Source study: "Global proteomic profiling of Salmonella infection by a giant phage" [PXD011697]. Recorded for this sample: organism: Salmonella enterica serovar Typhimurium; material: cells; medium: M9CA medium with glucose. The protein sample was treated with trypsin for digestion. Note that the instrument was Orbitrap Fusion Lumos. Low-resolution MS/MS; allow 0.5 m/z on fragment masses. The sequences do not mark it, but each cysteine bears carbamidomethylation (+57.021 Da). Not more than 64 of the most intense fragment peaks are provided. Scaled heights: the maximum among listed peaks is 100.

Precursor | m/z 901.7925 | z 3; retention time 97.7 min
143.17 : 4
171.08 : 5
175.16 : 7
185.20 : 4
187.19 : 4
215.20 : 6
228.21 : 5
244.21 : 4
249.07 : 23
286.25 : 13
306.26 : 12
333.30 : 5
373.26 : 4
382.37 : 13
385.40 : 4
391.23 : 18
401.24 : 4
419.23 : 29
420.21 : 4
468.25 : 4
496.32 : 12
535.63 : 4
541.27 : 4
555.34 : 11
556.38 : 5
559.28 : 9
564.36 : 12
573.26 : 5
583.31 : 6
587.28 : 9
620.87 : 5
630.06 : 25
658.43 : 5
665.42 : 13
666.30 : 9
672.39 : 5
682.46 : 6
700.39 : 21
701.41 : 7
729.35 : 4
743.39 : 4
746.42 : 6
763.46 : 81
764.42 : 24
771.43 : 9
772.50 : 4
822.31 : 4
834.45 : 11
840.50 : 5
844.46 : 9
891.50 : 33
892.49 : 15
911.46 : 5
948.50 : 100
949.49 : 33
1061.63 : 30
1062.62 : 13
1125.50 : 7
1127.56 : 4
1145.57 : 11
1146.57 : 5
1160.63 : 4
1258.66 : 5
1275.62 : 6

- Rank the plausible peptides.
  M(+15.99)TGLPAIADDSGLAVDVLGGAPGIYSAR
Probability correct: 0.99

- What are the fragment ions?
  m/z 175.16: y1
m/z 228.21: y2-H2O
m/z 249.07: b2
m/z 306.26: b3
m/z 333.30: y3
m/z 382.37: y7^2+
m/z 391.23: a4
m/z 401.24: b4-H2O
m/z 419.23: b4
m/z 420.21: b4 isotope
m/z 496.32: y4
m/z 559.28: a6
m/z 587.28: b6
m/z 630.06: b13^2+
m/z 665.42: b14^2+
m/z 672.39: a7
m/z 682.46: b7-H2O
m/z 700.39: b7
m/z 701.41: b7 isotope
m/z 746.42: y7-NH3
m/z 763.46: y7
m/z 764.42: y7 isotope
m/z 771.43: b8
m/z 834.45: y8
m/z 891.50: y9
m/z 892.49: y9 isotope
m/z 948.50: y10
m/z 949.49: y10 isotope
m/z 1061.63: y11
m/z 1062.62: y11 isotope
m/z 1127.56: b12-H2O
m/z 1145.57: b12
m/z 1146.57: b12 isotope
m/z 1160.63: y12
m/z 1275.62: y13

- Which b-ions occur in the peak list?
  b2, b3, b4, b6, b7, b8, b12, b13 and b14.

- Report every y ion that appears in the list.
  y1, y3, y4, y7, y8, y9, y10, y11, y12 and y13.

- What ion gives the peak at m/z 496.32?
  m/z 496.32 is y4: the last 4 residues (YSAR), charge 1+.